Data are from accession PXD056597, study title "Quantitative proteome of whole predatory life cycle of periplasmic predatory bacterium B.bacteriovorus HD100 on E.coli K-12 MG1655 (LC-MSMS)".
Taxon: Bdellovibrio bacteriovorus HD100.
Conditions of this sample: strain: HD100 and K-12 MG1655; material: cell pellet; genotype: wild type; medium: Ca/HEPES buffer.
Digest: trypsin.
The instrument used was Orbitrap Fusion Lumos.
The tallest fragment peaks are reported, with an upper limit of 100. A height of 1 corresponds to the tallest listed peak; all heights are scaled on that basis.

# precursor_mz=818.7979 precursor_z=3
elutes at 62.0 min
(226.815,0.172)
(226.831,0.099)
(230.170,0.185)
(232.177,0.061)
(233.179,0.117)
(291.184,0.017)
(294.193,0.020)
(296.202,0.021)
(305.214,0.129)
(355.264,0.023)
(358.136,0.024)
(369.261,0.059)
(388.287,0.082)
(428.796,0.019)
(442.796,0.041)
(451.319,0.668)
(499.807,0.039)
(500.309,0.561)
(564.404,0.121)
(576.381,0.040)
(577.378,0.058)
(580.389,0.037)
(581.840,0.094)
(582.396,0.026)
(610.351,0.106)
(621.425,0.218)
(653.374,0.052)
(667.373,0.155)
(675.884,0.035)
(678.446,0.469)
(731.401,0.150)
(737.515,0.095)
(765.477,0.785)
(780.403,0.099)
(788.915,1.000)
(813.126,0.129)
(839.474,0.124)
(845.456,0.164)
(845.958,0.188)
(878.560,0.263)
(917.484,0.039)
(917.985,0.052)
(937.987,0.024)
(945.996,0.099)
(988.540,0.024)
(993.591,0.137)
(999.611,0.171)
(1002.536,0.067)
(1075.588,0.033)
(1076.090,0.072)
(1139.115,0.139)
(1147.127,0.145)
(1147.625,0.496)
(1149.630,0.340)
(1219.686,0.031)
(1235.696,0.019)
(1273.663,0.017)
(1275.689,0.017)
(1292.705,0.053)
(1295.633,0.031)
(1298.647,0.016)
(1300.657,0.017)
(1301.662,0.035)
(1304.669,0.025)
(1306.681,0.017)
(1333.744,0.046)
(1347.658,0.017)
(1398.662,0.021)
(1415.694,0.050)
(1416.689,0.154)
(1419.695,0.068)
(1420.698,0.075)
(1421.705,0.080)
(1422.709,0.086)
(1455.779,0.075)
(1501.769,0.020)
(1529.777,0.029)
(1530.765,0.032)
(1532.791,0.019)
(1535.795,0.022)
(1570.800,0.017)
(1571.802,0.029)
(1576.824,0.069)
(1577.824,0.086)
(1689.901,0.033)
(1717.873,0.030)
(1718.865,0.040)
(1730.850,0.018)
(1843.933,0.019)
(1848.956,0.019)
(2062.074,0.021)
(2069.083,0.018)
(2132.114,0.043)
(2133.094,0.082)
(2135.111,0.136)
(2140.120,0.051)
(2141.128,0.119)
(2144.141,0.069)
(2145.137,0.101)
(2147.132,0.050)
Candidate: (+304.21)-K(+304.21)FDYGNQDISGGIK(+304.21)
How sure: 99%
Modified residues: a TMTpro tag on the N-terminus, a TMTpro tag on K1 and a TMTpro tag on K14
Calculated monoisotopic mass: 2453.3736 Da
Precursor error: -0.7 ppm
Bonds covered: 13 of 13
Source protein: beta-lactamase (Bd3212, Q6MIE8)
Position in protein: 152-165
Protein's organism: Bdellovibrio bacteriovorus
Assigned peaks:
- cleaved tag, 305.214
- internal NQD, 358.136
- b1^2, 369.261
- b2^2, 442.796
- y1, 451.319
- b3^2, 500.309
- y2, 564.404
- b4^2, 581.840
- b5^2, 610.351
- y3, 621.425
- b6^2, 667.373
- y4, 678.446
- b7^2, 731.401
- b1, 737.515
- y5, 765.477
- b8-17^2, 780.403
- b8^2, 788.915
- p-17^3, 813.126
- b9^2, 845.456
- b9^2 M+1, 845.958
- y6, 878.560
- b11^2, 917.484
- b11^2 M+1, 917.985
- b12^2, 945.996
- y7, 993.591
- b3, 999.611
- b13^2, 1002.536
- b5, 1219.686
- y9, 1235.696
- y10-17, 1275.689
- y10, 1292.705
- b6, 1333.744
- y11, 1455.779
- y12, 1570.800
- y12 M+1, 1571.802
- b8, 1576.824
- b8 M+1, 1577.824
- b9, 1689.901
- y13, 1717.873
- y13 M+1, 1718.865